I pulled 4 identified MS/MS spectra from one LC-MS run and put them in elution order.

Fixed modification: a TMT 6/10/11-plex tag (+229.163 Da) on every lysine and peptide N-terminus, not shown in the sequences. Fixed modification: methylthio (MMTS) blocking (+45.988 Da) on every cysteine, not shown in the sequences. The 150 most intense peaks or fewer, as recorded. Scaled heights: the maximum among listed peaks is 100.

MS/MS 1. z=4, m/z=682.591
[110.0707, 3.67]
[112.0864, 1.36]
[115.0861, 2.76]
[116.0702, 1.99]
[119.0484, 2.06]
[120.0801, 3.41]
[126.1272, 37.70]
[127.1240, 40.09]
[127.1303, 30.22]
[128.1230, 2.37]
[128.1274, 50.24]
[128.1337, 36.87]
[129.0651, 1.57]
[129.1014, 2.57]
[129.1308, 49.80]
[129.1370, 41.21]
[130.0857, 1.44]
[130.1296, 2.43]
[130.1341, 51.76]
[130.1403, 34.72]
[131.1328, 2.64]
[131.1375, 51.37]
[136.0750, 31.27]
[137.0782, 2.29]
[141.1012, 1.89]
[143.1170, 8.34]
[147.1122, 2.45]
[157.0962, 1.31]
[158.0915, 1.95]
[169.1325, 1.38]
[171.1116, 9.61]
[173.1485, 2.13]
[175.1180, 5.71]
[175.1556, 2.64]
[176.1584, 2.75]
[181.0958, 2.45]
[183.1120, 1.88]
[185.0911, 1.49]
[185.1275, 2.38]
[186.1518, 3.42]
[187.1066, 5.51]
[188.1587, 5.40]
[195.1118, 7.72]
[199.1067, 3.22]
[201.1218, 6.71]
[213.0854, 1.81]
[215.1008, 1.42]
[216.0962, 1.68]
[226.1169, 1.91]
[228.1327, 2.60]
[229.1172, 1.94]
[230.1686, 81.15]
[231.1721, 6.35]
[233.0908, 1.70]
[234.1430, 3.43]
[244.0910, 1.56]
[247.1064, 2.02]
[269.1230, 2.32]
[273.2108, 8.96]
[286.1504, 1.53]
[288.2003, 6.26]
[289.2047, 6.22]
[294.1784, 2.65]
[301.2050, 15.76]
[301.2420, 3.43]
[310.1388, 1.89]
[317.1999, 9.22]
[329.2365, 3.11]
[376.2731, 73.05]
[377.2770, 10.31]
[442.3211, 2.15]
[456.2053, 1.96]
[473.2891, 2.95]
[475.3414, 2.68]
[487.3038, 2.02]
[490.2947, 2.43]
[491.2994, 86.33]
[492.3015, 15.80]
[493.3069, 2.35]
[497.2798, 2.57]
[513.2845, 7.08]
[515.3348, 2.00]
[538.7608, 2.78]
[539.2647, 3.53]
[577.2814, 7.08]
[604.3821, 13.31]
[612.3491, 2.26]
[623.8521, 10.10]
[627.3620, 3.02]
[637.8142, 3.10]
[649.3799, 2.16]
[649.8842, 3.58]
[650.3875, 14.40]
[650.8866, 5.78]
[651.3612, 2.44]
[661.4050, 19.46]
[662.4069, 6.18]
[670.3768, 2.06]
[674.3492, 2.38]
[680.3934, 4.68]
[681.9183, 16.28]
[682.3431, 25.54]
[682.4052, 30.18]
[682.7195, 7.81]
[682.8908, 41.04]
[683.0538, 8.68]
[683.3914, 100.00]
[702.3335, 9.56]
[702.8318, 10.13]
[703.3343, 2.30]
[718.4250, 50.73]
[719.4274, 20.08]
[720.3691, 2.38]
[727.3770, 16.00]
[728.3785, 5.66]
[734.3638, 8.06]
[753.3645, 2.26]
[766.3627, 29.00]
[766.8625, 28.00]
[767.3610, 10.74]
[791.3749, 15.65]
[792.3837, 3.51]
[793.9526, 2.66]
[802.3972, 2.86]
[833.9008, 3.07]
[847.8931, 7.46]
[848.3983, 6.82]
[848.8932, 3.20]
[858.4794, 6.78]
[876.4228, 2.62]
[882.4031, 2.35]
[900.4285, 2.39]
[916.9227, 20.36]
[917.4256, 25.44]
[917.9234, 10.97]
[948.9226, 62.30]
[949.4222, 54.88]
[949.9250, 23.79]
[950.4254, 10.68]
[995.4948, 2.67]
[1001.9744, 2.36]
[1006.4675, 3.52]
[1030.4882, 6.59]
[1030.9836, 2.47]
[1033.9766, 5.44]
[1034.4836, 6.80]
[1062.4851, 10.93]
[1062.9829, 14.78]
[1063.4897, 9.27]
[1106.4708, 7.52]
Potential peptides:
1. AM[Oxidation]EVDERPTEQYSDIGGLDK (confidence 0.99)
Fragment matches: imm R-NH3 at 112.0864, tag reporter at 126.1272, tag reporter at 127.1240, tag reporter at 127.1303, tag reporter at 128.1230, tag reporter at 128.1274, tag reporter at 128.1337, tag reporter at 129.1308, tag reporter at 129.1370, tag reporter at 130.1296, tag reporter at 130.1341, tag reporter at 130.1403, tag reporter at 131.1328, tag reporter at 131.1375, imm Y at 136.0750, imm Y M+1 at 137.0782, internal-IG-CO at 143.1170, internal-IG at 171.1116, internal-PT-H2O at 181.0958, internal-VD-CO at 187.1066, internal-PT at 199.1067, internal-EV-CO at 201.1218, internal-VD at 215.1008, internal-IGG at 228.1327, internal-EV at 229.1172, intact tag at 230.1686, intact tag M+1 at 231.1721, a1 at 273.2108, internal-ER at 286.1504, y3-NH3²⁺ at 294.1784, b1 at 301.2050, y1 at 376.2731, y1 M+1 at 377.2770, internal-PTEQ at 456.2053, y2-H2O at 473.2891, y2 at 491.2994, y2 M+1 at 492.3015, y2 M+2 at 493.3069, b3-CH4SO at 513.2845, b7²⁺ at 538.7608, b7²⁺ M+1 at 539.2647, b3 at 577.2814, y3 at 604.3821, b4-CH4SO at 612.3491, b9²⁺ at 637.8142, y4 at 661.4050, y4 M+1 at 662.4069, b10²⁺ at 702.3335, b10²⁺ M+1 at 702.8318, b10²⁺ M+2 at 703.3343, y5 at 718.4250, y5 M+1 at 719.4274, b5-CH4SO at 727.3770, b5-CH4SO M+1 at 728.3785, b11²⁺ at 766.3627, b11²⁺ M+1 at 766.8625, b11²⁺ M+2 at 767.3610, b5 at 791.3749, b5 M+1 at 792.3837, b12²⁺ at 847.8931, b12²⁺ M+1 at 848.3983, b12²⁺ M+2 at 848.8932, b13-H2O²⁺ at 882.4031, b14²⁺ at 948.9226, b14²⁺ M+1 at 949.4222, b14²⁺ M+2 at 949.9250, b14²⁺ M+3 at 950.4254, b16²⁺ at 1033.9766, b16²⁺ M+1 at 1034.4836, b17²⁺ at 1062.4851, b17²⁺ M+1 at 1062.9829, b17²⁺ M+2 at 1063.4897

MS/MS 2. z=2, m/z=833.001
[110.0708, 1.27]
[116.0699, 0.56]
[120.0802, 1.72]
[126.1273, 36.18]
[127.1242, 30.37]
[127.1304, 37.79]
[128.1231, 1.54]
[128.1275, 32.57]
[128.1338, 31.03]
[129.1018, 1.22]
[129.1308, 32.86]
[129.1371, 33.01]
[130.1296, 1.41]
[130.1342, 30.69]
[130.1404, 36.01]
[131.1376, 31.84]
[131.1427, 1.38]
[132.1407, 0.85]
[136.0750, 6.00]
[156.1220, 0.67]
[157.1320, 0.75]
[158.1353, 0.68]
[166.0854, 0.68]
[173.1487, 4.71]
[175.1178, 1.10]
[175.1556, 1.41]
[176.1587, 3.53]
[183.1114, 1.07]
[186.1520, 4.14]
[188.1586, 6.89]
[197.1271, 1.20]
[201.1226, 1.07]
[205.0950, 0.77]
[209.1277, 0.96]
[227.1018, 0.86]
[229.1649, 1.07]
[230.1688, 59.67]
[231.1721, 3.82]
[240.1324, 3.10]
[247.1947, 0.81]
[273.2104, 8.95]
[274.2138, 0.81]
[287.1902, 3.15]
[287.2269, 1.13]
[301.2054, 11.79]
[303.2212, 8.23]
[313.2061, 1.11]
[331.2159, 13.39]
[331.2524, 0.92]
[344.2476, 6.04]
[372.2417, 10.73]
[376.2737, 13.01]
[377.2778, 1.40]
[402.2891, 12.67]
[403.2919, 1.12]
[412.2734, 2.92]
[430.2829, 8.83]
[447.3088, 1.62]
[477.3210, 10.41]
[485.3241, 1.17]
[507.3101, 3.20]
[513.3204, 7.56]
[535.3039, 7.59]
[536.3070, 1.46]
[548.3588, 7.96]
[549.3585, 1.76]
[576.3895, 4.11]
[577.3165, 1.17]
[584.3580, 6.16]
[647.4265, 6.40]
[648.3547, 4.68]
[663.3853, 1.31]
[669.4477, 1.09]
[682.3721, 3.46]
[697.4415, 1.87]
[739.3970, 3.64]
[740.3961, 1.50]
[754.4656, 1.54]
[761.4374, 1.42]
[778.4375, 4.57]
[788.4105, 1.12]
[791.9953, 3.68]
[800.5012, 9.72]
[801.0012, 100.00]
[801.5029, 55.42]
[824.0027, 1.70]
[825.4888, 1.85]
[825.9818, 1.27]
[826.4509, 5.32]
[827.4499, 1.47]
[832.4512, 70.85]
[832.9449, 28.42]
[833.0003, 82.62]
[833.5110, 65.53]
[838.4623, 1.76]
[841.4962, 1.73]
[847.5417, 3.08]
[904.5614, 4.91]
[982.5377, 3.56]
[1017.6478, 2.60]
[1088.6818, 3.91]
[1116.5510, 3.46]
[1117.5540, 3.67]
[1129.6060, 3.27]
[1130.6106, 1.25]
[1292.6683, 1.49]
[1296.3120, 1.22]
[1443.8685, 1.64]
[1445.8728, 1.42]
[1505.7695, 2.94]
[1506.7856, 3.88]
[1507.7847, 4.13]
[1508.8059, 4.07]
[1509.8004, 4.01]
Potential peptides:
1. TVM[Oxidation]ALGSLAVTK (confidence 0.99)
Fragment matches: tag reporter at 126.1273, tag reporter at 127.1242, tag reporter at 127.1304, tag reporter at 128.1231, tag reporter at 128.1275, tag reporter at 128.1338, tag reporter at 129.1308, tag reporter at 129.1371, tag reporter at 130.1296, tag reporter at 130.1342, tag reporter at 130.1404, tag reporter at 131.1376, tag reporter at 131.1427, tag reporter M+1 at 132.1407, intact tag at 230.1688, intact tag M+1 at 231.1721, a1 at 303.2212, b1 at 331.2159, y1 at 376.2737, y1 M+1 at 377.2778, a2 at 402.2891, a2 M+1 at 403.2919, b2-H2O at 412.2734, b2 at 430.2829, y2 at 477.3210, b3-CH4SO at 513.3204, y3 at 576.3895, b3 at 577.3165, b4-CH4SO at 584.3580, y4 at 647.4265, b4 at 648.3547, b5-CH4SO at 697.4415, b6-CH4SO at 754.4656, b5 at 761.4374, p-CH4SO²⁺ at 801.0012, p-CH4SO²⁺ M+1 at 801.5029, p-H2O²⁺ at 824.0027, p²⁺ at 833.0003, b7-CH4SO at 841.4962, y6 at 847.5417, y7 at 904.5614, y8 at 1017.6478, y9 at 1088.6818

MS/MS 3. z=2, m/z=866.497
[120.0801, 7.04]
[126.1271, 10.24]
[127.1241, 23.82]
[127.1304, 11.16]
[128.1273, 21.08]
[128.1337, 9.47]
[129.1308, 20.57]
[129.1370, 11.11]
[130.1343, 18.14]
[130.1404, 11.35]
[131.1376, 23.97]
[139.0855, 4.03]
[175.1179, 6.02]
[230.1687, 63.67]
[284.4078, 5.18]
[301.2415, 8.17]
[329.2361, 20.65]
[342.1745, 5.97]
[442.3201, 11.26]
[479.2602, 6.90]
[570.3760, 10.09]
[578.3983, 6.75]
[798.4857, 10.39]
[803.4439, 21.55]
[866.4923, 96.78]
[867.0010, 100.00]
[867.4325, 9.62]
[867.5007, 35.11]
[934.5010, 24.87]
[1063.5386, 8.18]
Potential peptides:
1. VLQVEPPPLGNPSR (confidence 0.90)
Protein match: Cytoplasmic tRNA 2-thiolation protein 1 (Ctu1, B1WBV0)
Fragment matches: tag reporter at 126.1271, tag reporter at 127.1241, tag reporter at 127.1304, tag reporter at 128.1273, tag reporter at 128.1337, tag reporter at 129.1308, tag reporter at 129.1370, tag reporter at 130.1343, tag reporter at 130.1404, tag reporter at 131.1376, y1 at 175.1179, intact tag at 230.1687, a1 at 301.2415, b1 at 329.2361, y3-NH3 at 342.1745, b2 at 442.3201, internal-PPLGN at 479.2602, b3 at 570.3760, b5 at 798.4857, p²⁺ at 866.4923, p²⁺ M+1 at 867.0010, p²⁺ M+2 at 867.5007, y9 at 934.5010, y10 at 1063.5386

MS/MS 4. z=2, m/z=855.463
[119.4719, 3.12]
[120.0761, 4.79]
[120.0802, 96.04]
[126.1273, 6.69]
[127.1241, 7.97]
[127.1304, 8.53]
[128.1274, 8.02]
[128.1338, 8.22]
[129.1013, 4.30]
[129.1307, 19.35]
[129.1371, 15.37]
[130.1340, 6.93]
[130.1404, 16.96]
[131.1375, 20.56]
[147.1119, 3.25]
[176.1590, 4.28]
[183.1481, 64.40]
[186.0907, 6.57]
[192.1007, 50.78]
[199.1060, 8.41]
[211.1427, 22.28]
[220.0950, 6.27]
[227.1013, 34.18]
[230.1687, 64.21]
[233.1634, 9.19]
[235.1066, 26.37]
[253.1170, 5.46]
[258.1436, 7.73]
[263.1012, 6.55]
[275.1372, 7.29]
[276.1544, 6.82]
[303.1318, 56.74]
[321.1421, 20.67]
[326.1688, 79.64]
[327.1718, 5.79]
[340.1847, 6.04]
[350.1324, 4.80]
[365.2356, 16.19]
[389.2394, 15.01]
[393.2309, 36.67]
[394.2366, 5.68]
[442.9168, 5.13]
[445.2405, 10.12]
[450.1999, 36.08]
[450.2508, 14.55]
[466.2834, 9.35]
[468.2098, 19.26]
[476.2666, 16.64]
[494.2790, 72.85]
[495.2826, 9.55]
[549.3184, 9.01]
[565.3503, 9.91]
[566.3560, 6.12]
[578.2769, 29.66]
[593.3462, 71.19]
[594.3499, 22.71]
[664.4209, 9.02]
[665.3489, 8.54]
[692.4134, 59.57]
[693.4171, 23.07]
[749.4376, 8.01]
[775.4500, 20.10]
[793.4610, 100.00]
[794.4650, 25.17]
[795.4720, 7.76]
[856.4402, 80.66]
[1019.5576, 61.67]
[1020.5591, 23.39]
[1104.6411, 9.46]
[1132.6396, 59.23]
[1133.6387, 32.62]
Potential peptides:
1. YTVVTPELPIDFS (confidence 0.99)
Fragment matches: imm F at 120.0802, tag reporter at 126.1273, tag reporter at 127.1241, tag reporter at 127.1304, tag reporter at 128.1274, tag reporter at 128.1338, tag reporter at 129.1307, tag reporter at 129.1371, tag reporter at 130.1340, tag reporter at 130.1404, tag reporter at 131.1375, internal-LP-CO at 183.1481, internal-TP at 199.1060, internal-LP at 211.1427, internal-PE at 227.1013, intact tag at 230.1687, y2-H2O at 235.1066, y2 at 253.1170, internal-DF at 263.1012, internal-PID at 326.1688, internal-PID M+1 at 327.1718, internal-PEL at 340.1847, y3-H2O at 350.1324, a1 at 365.2356, b1 at 393.2309, b1 M+1 at 394.2366, a2 at 466.2834, b2-H2O at 476.2666, b2 at 494.2790, b2 M+1 at 495.2826, a3 at 565.3503, a3 M+1 at 566.3560, y5 at 578.2769, b3 at 593.3462, b3 M+1 at 594.3499, a4 at 664.4209, internal-PELPID at 665.3489, b4 at 692.4134, b4 M+1 at 693.4171, b5-H2O at 775.4500, b5 at 793.4610, b5 M+1 at 794.4650, b5 M+2 at 795.4720, b7 at 1019.5576, b7 M+1 at 1020.5591, a8 at 1104.6411, b8 at 1132.6396, b8 M+1 at 1133.6387

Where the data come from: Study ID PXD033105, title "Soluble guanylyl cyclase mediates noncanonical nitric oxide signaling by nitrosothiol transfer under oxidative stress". The study's record names Mus musculus and Rattus norvegicus. The study asks how soluble guanylyl cyclase (GC1) alpha subunit transfers nitrosothiols to other proteins (transnitrosation) under oxidative stress, including to oxidized thioredoxin 1 and RhoA. Cysteine S-nitrosation targets were identified by TMT-labelled quantitative proteomics with biotin-switch enrichment of modified peptides. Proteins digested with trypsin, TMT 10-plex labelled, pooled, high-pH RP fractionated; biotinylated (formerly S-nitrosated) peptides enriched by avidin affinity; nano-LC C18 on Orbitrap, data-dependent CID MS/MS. The proteins had been digested by trypsin. Acquisition instrument: Q Exactive HF.